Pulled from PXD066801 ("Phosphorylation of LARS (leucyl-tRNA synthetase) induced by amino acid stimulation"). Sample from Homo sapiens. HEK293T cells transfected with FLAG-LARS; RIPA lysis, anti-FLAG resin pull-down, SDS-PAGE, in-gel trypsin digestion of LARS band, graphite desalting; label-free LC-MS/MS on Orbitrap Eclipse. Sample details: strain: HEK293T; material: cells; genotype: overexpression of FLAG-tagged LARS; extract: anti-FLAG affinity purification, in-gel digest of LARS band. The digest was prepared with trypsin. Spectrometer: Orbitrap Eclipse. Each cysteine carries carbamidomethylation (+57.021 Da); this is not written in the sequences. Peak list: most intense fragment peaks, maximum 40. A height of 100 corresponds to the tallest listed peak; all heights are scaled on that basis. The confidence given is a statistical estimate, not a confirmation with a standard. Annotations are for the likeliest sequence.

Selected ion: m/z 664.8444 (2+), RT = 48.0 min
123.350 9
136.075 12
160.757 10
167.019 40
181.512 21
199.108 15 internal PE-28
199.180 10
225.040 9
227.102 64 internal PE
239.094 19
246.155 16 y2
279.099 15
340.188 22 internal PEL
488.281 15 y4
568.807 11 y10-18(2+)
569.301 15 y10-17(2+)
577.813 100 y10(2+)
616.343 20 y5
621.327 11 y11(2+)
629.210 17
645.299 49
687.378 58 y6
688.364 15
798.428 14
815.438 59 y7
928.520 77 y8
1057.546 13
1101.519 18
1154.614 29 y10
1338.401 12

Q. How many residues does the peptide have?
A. 12 residues long.

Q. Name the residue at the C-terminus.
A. R = arginine.

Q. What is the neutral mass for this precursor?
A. The calculation (m/z − 1.00728) × 2 returns 1327.674 Da.

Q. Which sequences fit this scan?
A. SSPELQAQIEAR
Confidence: 99%

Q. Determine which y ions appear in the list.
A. y2, y4, y5, y6, y7, y8, y10 and y11.

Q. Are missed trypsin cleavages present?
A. None.